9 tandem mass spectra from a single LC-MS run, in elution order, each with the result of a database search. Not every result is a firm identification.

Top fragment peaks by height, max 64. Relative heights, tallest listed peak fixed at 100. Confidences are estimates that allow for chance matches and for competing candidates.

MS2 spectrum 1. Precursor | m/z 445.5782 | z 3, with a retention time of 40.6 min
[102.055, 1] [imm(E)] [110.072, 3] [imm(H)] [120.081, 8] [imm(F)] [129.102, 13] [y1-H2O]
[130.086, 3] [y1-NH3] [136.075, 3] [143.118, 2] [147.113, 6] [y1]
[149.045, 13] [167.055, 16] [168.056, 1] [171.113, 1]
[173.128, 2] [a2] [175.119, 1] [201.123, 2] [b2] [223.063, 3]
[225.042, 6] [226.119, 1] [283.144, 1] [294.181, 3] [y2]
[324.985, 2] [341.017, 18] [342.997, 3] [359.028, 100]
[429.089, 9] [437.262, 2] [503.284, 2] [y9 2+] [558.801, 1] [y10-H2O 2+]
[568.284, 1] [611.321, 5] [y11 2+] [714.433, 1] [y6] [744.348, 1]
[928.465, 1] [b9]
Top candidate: LSEGPHHVALFK
Est. probability: 98%
Not ruled out: none in contention
Elemental formula: C62H95N17O16
Calculated monoisotopic mass: 1333.7143 Da
Precursor error: -1.1 ppm

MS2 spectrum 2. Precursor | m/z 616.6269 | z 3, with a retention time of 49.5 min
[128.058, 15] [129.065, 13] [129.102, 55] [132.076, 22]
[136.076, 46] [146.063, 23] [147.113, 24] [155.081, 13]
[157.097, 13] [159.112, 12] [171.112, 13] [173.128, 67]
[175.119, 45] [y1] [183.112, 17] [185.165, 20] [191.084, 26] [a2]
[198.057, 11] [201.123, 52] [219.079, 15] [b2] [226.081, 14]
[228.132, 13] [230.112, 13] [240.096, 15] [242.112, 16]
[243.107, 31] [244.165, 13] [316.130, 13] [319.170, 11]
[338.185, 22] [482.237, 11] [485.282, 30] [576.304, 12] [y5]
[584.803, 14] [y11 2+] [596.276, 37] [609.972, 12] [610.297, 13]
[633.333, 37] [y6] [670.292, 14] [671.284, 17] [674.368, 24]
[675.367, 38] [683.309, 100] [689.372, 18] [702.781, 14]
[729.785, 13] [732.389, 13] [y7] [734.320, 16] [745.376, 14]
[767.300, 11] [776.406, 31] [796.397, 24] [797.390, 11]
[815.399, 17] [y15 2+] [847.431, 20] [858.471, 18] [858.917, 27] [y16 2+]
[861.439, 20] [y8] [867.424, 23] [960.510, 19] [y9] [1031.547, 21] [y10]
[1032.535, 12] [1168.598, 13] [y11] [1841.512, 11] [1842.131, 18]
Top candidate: MSADFQHAVEVGSTNVR
Est. probability: 99%
Not ruled out: none in contention
Elemental formula: C77H122N24O27S
Calculated monoisotopic mass: 1846.8632 Da
Precursor error: -2.3 ppm

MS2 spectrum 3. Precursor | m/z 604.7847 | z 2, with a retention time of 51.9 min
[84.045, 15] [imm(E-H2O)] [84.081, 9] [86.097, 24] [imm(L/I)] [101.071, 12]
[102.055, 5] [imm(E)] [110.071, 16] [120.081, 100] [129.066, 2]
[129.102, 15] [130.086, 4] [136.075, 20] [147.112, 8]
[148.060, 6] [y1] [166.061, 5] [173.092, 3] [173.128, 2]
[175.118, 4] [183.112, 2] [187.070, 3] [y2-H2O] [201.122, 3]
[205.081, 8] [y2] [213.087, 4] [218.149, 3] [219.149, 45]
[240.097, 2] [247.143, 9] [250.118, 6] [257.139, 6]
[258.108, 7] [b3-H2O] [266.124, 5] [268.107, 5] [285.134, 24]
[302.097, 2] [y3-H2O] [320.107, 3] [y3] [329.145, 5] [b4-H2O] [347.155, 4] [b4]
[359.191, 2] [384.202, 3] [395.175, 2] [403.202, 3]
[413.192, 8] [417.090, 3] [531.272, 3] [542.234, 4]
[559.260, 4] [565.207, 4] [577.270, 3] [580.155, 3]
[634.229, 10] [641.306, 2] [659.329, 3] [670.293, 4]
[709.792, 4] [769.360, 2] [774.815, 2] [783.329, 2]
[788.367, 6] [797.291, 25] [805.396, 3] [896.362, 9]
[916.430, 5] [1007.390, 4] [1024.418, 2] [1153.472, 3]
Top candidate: SSTAISSIAADGE
Est. probability: 80%
Not ruled out: none in contention

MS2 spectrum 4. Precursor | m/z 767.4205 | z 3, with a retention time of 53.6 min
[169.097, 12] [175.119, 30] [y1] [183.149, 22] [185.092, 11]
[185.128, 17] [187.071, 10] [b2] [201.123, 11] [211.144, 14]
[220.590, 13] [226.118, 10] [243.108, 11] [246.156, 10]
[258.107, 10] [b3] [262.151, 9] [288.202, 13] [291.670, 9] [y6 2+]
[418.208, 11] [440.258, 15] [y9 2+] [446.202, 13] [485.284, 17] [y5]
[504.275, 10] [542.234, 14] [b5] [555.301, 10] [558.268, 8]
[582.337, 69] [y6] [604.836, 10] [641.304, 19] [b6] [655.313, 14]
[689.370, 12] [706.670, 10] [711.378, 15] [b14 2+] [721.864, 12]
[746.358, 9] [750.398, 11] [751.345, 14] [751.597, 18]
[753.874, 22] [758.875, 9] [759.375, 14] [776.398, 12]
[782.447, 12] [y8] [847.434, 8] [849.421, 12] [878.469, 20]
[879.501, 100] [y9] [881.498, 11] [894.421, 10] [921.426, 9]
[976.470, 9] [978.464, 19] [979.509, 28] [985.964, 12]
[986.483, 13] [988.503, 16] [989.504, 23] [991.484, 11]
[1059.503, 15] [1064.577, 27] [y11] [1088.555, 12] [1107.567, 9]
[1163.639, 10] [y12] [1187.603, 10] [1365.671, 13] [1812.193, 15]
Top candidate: GEAFHVGKTPIVGQPSIPGGPVR
Est. probability: 99%
Not ruled out: none in contention
Elemental formula: C104H166N30O29
Calculated monoisotopic mass: 2299.2437 Da
Precursor error: -1.7 ppm

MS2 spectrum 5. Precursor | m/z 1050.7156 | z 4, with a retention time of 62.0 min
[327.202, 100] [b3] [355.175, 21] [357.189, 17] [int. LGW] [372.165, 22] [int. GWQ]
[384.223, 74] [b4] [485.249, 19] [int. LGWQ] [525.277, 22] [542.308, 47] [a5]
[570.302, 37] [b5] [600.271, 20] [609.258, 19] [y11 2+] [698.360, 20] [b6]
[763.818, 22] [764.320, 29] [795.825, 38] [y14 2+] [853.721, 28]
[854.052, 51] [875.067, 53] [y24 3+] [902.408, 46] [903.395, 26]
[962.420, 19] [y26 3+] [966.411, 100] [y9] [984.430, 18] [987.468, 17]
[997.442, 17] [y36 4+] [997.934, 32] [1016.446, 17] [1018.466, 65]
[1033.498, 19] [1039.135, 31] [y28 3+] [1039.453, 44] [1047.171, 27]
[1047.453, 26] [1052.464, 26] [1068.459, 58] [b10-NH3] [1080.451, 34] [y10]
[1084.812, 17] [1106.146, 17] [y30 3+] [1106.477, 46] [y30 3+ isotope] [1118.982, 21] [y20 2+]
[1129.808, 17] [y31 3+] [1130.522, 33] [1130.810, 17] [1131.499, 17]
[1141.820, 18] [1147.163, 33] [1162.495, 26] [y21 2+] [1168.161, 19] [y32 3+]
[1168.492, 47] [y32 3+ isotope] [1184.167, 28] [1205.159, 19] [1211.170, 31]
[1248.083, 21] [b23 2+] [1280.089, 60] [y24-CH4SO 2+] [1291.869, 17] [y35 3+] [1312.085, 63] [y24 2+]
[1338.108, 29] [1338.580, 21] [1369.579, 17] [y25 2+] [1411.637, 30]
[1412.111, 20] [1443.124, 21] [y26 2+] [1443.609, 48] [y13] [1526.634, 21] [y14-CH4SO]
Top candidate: NVLGWQDANSTEFDPTTSHPVVVDM[+15.9949]PEHNPGQM[+31.9898]GGTMR
Est. probability: 25%
Not ruled out: NVLGWQDANSTEFDPTTSHPVVVDM[+15.9949]PEHNPGQMGGTM[+31.9898]R (10%)
The fragments leave the site open.

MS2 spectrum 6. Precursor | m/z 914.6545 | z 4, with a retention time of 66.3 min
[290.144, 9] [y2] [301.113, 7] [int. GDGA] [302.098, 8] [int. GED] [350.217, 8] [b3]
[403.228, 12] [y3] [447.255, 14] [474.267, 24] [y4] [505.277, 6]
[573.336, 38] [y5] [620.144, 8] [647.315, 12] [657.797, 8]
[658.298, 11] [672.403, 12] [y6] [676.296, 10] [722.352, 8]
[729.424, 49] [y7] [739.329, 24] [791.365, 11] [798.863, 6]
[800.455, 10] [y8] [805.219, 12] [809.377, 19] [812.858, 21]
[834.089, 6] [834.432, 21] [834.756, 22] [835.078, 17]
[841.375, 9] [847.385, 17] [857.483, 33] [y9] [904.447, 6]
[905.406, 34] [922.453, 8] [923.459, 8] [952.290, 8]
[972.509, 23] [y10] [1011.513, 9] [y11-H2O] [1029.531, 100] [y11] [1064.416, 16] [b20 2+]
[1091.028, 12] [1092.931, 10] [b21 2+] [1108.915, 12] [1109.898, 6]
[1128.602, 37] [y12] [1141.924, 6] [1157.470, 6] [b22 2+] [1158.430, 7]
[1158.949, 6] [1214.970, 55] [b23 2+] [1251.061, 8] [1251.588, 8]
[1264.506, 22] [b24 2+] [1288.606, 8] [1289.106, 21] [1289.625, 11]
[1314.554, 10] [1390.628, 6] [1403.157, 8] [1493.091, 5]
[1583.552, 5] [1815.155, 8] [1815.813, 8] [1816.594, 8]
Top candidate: LVHD[-18.0106]M[+15.9949]NHPPSGEYFGQCGGCGEDVVGDGAGVVALDR
Est. probability: 10%
Not ruled out: LVHDM[+15.9949]NHPPS[-18.0106]GEYFGQCGGCGEDVVGDGAGVVALDR (10%); LVHDM[+15.9949]NHPPSGE[-18.0106]YFGQCGGCGEDVVGDGAGVVALDR (10%)
The fragments leave the site open.

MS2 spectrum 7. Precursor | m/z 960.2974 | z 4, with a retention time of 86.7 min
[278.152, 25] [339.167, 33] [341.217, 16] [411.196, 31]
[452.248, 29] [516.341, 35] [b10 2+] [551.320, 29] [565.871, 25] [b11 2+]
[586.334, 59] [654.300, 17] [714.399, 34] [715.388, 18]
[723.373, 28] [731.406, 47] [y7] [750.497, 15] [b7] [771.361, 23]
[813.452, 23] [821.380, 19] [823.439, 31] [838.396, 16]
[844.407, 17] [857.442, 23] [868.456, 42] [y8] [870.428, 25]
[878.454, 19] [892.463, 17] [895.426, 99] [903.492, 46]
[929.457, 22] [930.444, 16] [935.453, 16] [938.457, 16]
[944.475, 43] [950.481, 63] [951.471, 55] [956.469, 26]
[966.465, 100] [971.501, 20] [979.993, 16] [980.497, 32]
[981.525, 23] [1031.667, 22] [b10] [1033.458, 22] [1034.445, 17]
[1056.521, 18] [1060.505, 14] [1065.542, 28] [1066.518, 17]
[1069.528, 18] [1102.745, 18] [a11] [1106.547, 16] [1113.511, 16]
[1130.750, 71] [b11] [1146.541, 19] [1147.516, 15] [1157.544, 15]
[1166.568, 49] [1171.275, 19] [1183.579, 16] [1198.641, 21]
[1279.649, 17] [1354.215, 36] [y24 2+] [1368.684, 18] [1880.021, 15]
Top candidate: GVKRPIVPALVPESLQEQIQSNFIIVIHPGSTTLR with an M+1 precursor
Est. probability: 55%
Not ruled out: none in contention

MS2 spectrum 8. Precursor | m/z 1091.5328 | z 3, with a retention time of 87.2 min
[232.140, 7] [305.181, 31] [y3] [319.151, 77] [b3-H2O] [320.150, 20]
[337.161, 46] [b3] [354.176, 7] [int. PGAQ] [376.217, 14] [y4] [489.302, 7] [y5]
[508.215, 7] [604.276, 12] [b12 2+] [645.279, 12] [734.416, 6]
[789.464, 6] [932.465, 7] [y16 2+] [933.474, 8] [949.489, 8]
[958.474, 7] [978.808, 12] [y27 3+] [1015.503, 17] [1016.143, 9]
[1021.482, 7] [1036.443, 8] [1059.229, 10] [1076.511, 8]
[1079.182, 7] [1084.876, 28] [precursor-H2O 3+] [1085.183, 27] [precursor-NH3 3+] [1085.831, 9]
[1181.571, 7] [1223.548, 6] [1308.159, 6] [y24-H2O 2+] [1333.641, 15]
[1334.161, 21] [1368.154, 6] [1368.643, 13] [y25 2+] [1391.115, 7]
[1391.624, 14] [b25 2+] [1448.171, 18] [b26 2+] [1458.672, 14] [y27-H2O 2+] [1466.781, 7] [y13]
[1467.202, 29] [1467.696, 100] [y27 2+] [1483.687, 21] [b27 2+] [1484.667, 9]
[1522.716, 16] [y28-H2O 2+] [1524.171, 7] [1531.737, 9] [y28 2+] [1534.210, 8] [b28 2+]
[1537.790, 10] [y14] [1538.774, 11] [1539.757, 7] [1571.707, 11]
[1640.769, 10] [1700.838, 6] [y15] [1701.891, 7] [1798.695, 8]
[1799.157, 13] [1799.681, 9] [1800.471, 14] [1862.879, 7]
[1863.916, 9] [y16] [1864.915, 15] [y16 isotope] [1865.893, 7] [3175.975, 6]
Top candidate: HAQPTCPGAQLCTVYYASLN[+0.9840]FRDIMLATGK with an M+2 precursor
Est. probability: 90%
Not ruled out: none in contention
Elemental formula: C144H224N38O43S3
Calculated monoisotopic mass: 3269.5672 Da

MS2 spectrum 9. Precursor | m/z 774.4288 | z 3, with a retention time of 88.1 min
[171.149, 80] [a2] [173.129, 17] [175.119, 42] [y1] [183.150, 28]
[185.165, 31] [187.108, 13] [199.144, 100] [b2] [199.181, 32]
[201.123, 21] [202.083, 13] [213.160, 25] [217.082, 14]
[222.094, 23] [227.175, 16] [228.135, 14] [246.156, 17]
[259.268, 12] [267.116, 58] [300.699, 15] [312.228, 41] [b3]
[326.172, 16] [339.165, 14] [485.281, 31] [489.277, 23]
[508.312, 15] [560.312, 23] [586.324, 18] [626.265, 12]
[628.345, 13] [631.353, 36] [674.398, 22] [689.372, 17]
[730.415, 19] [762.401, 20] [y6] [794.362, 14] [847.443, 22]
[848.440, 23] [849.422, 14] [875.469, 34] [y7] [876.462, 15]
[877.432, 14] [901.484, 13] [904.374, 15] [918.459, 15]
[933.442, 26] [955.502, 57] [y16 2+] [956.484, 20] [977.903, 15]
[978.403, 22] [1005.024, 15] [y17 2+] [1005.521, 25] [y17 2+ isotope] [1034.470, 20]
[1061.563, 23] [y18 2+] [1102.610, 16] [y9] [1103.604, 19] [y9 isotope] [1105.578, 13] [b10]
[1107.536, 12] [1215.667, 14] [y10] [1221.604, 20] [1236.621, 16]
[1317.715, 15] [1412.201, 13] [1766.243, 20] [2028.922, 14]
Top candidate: VVLVSNYTQTLNILQEVCKR with an M+1 precursor
Est. probability: 90%
Not ruled out: none in contention
Elemental formula: C102H174N28O31S
Calculated monoisotopic mass: 2319.2621 Da

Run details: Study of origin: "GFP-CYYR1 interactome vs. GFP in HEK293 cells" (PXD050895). Origin (species): Homo sapiens. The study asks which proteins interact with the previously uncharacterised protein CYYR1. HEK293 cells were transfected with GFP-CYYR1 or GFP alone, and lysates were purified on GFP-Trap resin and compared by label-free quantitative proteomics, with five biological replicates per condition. Recorded for this sample: strain: HEK293; material: cell lysate; extract: GFP-Trap affinity pull-down. The enzyme used for digestion was trypsin. Peptides were fragmented with HCD and the spectra were recorded on Q Exactive HF-X.